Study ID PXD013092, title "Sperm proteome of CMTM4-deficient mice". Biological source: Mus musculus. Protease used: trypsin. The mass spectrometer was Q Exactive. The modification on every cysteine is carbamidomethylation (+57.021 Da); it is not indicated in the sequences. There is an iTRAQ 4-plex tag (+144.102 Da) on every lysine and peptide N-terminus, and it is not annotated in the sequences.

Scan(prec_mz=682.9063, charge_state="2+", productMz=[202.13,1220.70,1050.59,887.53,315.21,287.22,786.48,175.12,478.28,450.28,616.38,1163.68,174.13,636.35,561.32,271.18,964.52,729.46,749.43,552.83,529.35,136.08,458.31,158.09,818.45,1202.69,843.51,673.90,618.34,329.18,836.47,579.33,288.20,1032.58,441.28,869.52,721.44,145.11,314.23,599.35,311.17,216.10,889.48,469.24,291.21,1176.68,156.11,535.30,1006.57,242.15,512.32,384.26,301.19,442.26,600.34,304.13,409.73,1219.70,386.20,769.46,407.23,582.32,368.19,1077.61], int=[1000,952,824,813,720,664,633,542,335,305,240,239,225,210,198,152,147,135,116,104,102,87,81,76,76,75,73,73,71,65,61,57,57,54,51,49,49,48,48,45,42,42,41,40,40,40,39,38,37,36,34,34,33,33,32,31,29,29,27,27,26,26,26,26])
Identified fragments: 175.12 y1 +R | 288.20 y2 +L | 458.31 y4 +GL | 529.35 y5 +A | 616.38 y6 +S | 729.46 y7 +L | 786.48 y8 +G | 887.53 y9 +T | 1050.59 y10 +Y | 1163.68 y11 +I | 202.13 b1 +G | 315.21 b2 +I | 478.28 b3 +Y | 579.33 b4 +T | 636.35 b5 +G | 749.43 b6 +L | 836.47 b7 +S | 964.52 b9 +AG | 1077.61 b10 +L | 158.09 y1-NH3 | 271.18 y2-NH3 | 384.26 y3-NH3 | 441.28 y4-NH3 | 512.32 y5-NH3 | 599.35 y6-NH3 | 769.46 y8-NH3 | 869.52 y9-H2O | 1032.58 y10-H2O | 561.32 b4-H2O | 618.34 b5-H2O | 818.45 b7-H2O | 889.48 b8-H2O | 174.13 a1 | 287.22 a2 | 450.28 a3 | 721.44 a6 | 673.90 prec-H2O++ | 216.10 int. SAG | 242.15 int. AGL | 329.18 int. GLSA | 136.08 Y immonium | 145.11 whole tag
Rank 1: GIYTGLSAGLLR - secure
PTMs: only the fixed ones
Elemental formula: C59[13C]3H105N16[15N]O17
Mass error: +2.6 ppm
Matched intensity: 83%
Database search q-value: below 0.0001
Taxon: Mus musculus
Precursor neutral mass: 1363.798 Da